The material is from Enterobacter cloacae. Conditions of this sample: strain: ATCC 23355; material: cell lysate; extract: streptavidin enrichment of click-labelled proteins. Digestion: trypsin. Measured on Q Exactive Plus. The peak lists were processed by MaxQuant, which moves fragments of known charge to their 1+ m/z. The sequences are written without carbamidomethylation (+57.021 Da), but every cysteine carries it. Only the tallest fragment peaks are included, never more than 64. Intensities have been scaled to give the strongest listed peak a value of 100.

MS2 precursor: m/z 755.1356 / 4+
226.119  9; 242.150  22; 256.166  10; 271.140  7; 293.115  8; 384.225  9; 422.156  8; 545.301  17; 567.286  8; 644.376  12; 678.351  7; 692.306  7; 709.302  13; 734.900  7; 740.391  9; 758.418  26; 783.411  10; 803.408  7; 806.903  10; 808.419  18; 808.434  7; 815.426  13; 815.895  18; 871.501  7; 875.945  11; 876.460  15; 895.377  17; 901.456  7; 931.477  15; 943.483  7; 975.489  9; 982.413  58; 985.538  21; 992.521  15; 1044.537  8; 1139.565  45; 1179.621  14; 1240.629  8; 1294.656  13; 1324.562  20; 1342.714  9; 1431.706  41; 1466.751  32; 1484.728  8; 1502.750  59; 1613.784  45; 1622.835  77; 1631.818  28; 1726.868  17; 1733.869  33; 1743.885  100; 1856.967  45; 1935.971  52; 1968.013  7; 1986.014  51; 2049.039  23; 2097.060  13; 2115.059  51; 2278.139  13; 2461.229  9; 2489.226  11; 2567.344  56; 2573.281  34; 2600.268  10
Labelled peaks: none
Potential peptides: unassigned
Measured neutral mass: 3016.513 Da